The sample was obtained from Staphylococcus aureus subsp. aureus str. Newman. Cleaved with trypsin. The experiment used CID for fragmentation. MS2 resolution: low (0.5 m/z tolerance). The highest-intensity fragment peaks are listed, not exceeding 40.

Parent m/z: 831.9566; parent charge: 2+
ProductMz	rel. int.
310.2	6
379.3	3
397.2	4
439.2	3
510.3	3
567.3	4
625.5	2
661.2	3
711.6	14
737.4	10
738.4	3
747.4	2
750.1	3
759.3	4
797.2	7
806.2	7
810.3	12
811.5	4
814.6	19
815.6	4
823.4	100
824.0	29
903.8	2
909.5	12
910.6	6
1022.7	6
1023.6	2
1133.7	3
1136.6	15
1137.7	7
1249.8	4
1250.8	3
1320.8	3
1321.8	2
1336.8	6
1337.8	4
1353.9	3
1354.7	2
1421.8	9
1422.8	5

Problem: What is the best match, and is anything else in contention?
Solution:
  QITALNIVNEKEYK (99%)

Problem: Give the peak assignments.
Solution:
310.2 y2
397.2 b4-NH3
439.2 y3
510.3 b5-NH3
567.3 y4
625.5 y10 2+
711.6 y12 2+
737.4 b7-NH3
738.4 b7-NH3 M+1
810.3 y6
811.5 y6 M+1
823.4 prec-H2O 2+
909.5 y7
910.6 y7 M+1
1136.6 y9
1137.7 y9 M+1
1249.8 y10
1250.8 y10 M+1
1320.8 y11
1321.8 y11 M+1
1336.8 b12-NH3
1337.8 b12-NH3 M+1
1353.9 b12
1354.7 b12 M+1
1421.8 y12
1422.8 y12 M+1

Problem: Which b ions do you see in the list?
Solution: b12.

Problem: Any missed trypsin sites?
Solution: After K11; 1 in total.